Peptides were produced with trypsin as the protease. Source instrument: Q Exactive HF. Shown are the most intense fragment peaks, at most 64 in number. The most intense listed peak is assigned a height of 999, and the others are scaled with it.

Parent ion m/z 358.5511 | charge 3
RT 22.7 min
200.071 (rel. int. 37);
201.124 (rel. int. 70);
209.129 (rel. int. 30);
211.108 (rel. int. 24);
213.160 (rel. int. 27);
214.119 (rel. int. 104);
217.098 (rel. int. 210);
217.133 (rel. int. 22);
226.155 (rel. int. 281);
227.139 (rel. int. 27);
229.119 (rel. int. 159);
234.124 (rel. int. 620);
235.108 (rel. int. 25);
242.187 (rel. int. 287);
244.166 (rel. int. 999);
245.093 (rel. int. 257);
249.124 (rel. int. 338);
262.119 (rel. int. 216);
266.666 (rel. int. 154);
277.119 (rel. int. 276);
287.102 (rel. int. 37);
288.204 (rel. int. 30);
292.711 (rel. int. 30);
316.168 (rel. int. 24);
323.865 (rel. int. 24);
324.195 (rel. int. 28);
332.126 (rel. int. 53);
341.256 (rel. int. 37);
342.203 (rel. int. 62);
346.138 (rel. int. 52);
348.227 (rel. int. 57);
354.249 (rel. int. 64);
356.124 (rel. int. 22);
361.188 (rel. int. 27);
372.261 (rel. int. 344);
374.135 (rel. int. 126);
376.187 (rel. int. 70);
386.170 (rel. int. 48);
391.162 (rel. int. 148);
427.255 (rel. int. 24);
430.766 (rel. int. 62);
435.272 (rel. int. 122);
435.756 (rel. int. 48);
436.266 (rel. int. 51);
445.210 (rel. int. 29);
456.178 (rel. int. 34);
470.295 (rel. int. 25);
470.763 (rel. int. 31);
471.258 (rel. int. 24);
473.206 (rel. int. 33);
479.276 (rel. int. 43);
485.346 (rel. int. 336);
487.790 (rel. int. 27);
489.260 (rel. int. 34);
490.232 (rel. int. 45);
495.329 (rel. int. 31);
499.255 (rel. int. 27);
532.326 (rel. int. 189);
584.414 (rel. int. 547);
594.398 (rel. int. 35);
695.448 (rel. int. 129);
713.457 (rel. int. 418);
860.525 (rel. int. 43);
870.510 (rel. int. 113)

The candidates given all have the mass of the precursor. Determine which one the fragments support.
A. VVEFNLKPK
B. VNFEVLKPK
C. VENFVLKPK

Option B, VNFEVLKPK. A count of matched b and y ions gives 4 for A, 12 for B and 8 for C.

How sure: 99%
Labelled peaks: {"int EV-CO": 201.124, "int EV-H2O": 211.108, "int VL": 213.160, "b(2)": 214.119, "y(2)-H2O": 226.155, "y(2)-NH3": 227.139, "int EV": 229.119, "int NF-CO": 234.124, "int LK": 242.187, "y(2)": 244.166, "int FE-CO": 249.124, "int NF": 262.119, "int FE": 277.119, "y(5)++": 292.711, "int EVL-H2O": 324.195, "int VLK": 341.256, "int EVL": 342.203, "y(6)-H2O++": 348.227, "y(3)-H2O": 354.249, "b(3)": 361.188, "y(3)": 372.261, "int FEV": 376.187, "int NFE": 391.162, "y(7)++": 430.766, "int EVLK": 470.295, "b(4)-NH3": 473.206, "y(8)-NH3++": 479.276, "y(4)": 485.346, "y(8)++": 487.790, "b(4)": 490.232, "y(5)": 584.414, "y(6)-H2O": 695.448, "y(6)": 713.457, "y(7)": 860.525}